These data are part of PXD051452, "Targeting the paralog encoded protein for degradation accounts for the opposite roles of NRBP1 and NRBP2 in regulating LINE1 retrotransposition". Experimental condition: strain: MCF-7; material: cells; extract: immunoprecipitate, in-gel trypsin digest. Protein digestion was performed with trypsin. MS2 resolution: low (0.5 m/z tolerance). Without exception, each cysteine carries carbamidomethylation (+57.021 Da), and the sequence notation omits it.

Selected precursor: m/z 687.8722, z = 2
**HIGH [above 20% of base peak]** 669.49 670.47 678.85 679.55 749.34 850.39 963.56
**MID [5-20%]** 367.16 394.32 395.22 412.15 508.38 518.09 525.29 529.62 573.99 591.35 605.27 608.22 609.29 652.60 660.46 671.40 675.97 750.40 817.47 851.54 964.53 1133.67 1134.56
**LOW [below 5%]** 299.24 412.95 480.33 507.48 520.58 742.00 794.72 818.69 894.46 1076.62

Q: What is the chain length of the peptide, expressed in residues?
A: It has 12 residues.

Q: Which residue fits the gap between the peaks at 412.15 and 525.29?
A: The gap amounts to 113.14; the matching residue is leucine or isoleucine (L/I) at residue mass 113.08.

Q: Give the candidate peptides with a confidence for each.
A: QIGIITPYEGQR
Probability: 99%
Runners-up: none in contention

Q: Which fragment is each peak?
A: [(678.85, "precursor-H2O^2"), (749.34, "y6"), (850.39, "y7"), (963.56, "y8"), (851.54, "y7 iso1"), (1133.67, "y10"), (609.29, "b6-NH3"), (964.53, "y8 iso1"), (525.29, "b5"), (750.40, "y6 iso1"), (395.22, "b4-NH3"), (412.15, "b4"), (1134.56, "y10 iso1"), (508.38, "b5-NH3"), (608.22, "b6-H2O"), (394.32, "b4-H2O"), (507.48, "b5-H2O"), (299.24, "b3"), (1076.62, "y9")]

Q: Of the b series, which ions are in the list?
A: b3, b4 and b5.